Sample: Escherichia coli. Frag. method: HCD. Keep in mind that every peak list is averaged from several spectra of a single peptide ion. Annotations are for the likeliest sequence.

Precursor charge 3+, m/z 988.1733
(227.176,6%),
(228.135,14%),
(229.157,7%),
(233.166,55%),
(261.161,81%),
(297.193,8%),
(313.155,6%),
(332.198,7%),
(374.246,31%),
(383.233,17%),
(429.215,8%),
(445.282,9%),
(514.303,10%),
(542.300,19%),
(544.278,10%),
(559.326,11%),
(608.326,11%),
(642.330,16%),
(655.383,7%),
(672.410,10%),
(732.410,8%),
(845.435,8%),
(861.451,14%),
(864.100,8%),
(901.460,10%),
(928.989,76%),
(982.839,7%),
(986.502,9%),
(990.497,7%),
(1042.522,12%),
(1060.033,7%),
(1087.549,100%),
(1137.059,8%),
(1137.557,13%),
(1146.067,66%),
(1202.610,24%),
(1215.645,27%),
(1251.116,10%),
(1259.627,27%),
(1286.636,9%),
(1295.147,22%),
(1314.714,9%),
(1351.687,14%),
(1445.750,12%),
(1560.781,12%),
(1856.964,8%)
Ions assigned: {"y9": 1087.55, "b2": 261.16, "y16(2+)": 928.99, "y20(2+)": 1146.07, "a2": 233.17, "b3": 374.25, "y10": 1215.65, "y22(2+)": 1259.63, "y21(2+)": 1202.61, "y23(2+)": 1295.15, "b5-NH3": 542.30, "int. PAKDMV": 642.33, "int. NL": 228.14, "y24(2+)": 1351.69, "y7": 861.45, "y20-NH3(2+)": 1137.56, "y13": 1560.78, "y12": 1445.75, "y10(2+)": 608.33, "b5": 559.33, "y24(3+)": 901.46, "b6": 672.41, "y9(2+)": 544.28, "y22-NH3(2+)": 1251.12, "b4": 445.28, "y23-NH3(2+)": 1286.64, "y11": 1314.71, "y17(2+)": 986.50, "y20-H2O(2+)": 1137.06, "int. PAK": 297.19, "y16": 1856.96, "y6": 732.41, "y8": 990.50, "b6-NH3": 655.38, "y18(2+)": 1060.03, "int. LL": 227.18}
Likeliest peptide: FLLANLN[+0.9840]GFDPAKDMVKPEEMVVLDR 99%
Modifications: deamidation on N7
Chemical formula: C133H212N32O40S2
Share of listed intensity explained: 90%
Taxon: Escherichia coli